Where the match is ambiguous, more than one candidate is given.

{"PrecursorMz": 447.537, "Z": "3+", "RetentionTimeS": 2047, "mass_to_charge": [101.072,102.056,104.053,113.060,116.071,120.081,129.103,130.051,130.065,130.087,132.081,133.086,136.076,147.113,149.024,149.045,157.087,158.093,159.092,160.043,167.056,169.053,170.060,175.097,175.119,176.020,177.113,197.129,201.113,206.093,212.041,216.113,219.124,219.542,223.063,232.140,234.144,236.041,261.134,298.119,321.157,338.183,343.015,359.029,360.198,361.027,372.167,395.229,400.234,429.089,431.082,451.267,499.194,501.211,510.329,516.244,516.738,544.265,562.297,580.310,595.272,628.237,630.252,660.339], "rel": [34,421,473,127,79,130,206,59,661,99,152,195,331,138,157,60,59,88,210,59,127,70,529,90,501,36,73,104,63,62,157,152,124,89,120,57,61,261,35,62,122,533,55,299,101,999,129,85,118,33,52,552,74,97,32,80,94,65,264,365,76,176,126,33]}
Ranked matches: {"[Carbamidomethyl]-WQEEMELYR": 0.75}
Precursor neutral mass: 1339.589 Da
Fragment matches:
101.072	imm(Q)
102.056	imm(E)
104.053	imm(M)
136.076	imm(Y)
158.093	y1-NH3
159.092	imm(W)
175.119	y1
216.113	a1
321.157	y2-NH3
338.183	y2
372.167	b2
451.267	y3
501.211	b3
562.297	y4-H2O
580.310	y4
630.252	b4

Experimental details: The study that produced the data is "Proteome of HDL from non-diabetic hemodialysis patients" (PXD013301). Species of origin: Homo sapiens. The study characterises the protein composition of HDL particles isolated from plasma of non-diabetic hemodialysis patients and compares it with HDL from healthy potential kidney donors. Label-free quantification identifies HDL proteins that are more or less abundant in hemodialysis patients. The sample: material: HDL from plasma; clinical group: hemodialysis, non-diabetic. Digest: trypsin. The instrument used was Q Exactive.